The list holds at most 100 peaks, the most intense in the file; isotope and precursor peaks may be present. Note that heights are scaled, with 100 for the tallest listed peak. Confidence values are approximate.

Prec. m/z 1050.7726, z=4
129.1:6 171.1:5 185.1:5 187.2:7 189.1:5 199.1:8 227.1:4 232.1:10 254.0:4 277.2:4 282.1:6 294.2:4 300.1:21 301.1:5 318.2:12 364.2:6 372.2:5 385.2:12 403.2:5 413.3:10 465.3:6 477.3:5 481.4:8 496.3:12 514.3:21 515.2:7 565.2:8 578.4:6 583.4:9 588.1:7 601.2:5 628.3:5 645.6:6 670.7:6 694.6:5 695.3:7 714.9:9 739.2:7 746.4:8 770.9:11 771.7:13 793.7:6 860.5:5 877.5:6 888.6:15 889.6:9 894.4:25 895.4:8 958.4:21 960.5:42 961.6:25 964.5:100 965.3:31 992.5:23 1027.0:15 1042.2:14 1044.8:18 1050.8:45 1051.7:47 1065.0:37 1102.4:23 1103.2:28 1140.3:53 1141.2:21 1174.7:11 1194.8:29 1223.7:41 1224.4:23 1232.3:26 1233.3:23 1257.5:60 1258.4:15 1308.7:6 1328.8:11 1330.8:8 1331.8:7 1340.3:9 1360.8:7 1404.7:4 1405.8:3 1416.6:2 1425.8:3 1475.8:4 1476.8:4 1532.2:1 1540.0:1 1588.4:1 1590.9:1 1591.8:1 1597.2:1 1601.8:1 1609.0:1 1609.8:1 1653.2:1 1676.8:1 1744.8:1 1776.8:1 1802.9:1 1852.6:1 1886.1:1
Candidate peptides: {"ESTLTSYIILQ(deam)TEEKPSSLSTDGQDADDTLPSSIFGPKK": "35%", "ESTLTSYIILQTEEKPSSLSTDGQ(deam)DADDTLPSSIFGPKK": "20%", "ESTLTSYIILQTEEKPSSLSTDGQDADDTLPSSIFGPKK selected as M+1": "20%"}
Precursor neutral mass: 4199.061 Da
Marked peaks (top candidate): 129.1 (y1-H2O), 189.1 (a2), 199.1 (b2-H2O), 300.1 (b3-H2O), 318.2 (b3), 372.2 (y3), 403.2 (a4), 413.3 (b4-H2O), 514.3 (b5-H2O), 515.2 (b5-H2O 13C), 588.1 (y11²⁺), 601.2 (b6-H2O), 645.6 (y12²⁺), 877.5 (b8-H2O), 888.6 (y17²⁺), 960.5 (y9), 1065.0 (y30³⁺), 1140.3 (y22²⁺), 1174.7 (y11), 1194.8 (y33³⁺), 1223.7 (y34³⁺), 1232.3 (y24²⁺), 1257.5 (y35³⁺), 1328.8 (y37³⁺), 1360.8 (y26²⁺), 1404.7 (y13), 1405.8 (y13 13C), 1590.9 (y15), 1609.8 (b14)

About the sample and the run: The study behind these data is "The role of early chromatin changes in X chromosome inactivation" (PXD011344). The sample derives from Mus musculus. The sample: strain: TX1072 female embryonic stem cell line or derived clone; material: embryonic stem cell nuclear extract; extract: anti-FLAG immunoprecipitation, on-bead digest. The protease used was trypsin. These are HCD spectra acquired on Orbitrap Fusion. Low-resolution MS/MS; allow 0.5 m/z on fragment masses.